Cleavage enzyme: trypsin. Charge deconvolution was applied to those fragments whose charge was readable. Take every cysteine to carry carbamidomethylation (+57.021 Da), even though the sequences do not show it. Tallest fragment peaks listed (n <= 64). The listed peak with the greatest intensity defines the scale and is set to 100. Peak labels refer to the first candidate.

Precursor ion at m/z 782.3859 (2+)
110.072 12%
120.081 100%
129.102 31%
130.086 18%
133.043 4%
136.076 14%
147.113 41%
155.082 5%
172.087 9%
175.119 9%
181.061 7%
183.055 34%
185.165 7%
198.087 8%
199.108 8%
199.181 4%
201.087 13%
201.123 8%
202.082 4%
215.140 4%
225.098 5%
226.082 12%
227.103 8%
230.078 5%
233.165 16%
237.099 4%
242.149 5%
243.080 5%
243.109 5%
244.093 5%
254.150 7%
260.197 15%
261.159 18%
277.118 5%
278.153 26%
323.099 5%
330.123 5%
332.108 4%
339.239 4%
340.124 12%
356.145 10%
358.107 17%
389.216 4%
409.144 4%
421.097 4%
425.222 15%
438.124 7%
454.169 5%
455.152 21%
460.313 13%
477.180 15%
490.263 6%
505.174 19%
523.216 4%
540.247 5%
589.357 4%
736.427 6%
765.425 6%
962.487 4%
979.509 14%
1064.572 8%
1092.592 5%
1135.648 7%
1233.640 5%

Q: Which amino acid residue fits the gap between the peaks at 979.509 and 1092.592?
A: The gap comes to 113.083. The residue that fits is leucine or isoleucine (L/I), residue mass 113.084.

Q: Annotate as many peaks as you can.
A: 120.081 -> F immonium | 129.102 -> y1-H2O+ | 130.086 -> y1-NH3+ | 147.113 -> y1+ | 225.098 -> b2-H2O+ | 226.082 -> b2-NH3+ | 243.109 -> b2+ | 260.197 -> y2+ | 340.124 -> b3-NH3+ | 454.169 -> b4-H2O+ | 455.152 -> b4-NH3+ | 460.313 -> y4+ | 490.263 -> y8++ | 589.357 -> y5+ | 736.427 -> y6+ | 962.487 -> y8-NH3+ | 979.509 -> y8+ | 1092.592 -> y9+

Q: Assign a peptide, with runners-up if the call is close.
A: QNNDINEFESILK 99%

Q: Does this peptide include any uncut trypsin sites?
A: None present.

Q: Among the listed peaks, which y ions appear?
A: y1, y2, y4, y5, y6, y8 and y9.

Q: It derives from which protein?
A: COP9 signalosome complex subunit 2 (LOC118275954, A0A2H1W8R0, Spodoptera frugiperda), residues 320 to 332.

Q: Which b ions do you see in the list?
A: b2.